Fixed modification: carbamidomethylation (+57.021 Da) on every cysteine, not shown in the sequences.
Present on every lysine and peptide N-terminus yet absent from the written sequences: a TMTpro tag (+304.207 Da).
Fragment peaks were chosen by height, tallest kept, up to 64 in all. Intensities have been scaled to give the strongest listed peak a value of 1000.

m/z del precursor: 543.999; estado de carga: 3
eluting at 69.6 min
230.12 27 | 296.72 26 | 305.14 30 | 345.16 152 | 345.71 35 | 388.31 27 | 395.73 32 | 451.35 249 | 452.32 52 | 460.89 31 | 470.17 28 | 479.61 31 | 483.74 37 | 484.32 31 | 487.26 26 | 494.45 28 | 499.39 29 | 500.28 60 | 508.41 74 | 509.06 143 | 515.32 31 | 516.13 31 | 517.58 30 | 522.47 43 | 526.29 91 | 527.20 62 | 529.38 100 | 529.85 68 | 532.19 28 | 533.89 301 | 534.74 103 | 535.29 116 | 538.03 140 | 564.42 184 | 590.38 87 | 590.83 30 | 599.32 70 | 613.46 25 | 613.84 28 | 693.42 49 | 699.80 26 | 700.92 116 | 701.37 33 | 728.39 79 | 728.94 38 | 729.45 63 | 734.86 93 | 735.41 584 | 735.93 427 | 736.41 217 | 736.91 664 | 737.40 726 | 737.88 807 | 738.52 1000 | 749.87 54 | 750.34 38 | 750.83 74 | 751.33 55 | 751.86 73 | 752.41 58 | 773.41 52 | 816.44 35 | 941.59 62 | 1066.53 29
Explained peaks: 451.35: y1, 564.42: y2, 693.42: y3, 941.59: y5, 345.16: b3^2, 395.73: b4^2, 1066.53: b6, 533.89: b6^2, 590.38: b7^2, 538.03: p-H2O^3, 452.32: y1 iso1
Candidate sequences:
* LRDTFELK [90%]
Mods: only the fixed ones; Elemental formula: C62[13C]14H126N14[15N]4O20; Calculated monoisotopic mass: 1628.9747 Da; Share of listed intensity explained: 16%; Bonds covered: 5 of 7; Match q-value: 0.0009; Protein: Tubby C 2 family protein (KY5_4141c, A0A291QBS7); Observed mass: 1628.975 Da

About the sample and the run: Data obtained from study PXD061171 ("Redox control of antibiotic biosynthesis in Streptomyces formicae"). In terms of species, the sample is from Streptomyces formicae. Conditions of this sample: material: whole-cell biomass; medium: SFM agar; time: 5 days growth. Enzyme: trypsin. Spectra were acquired by CID fragmentation; the instrument was Orbitrap Eclipse. Expect fragment mass errors of up to 0.5 m/z.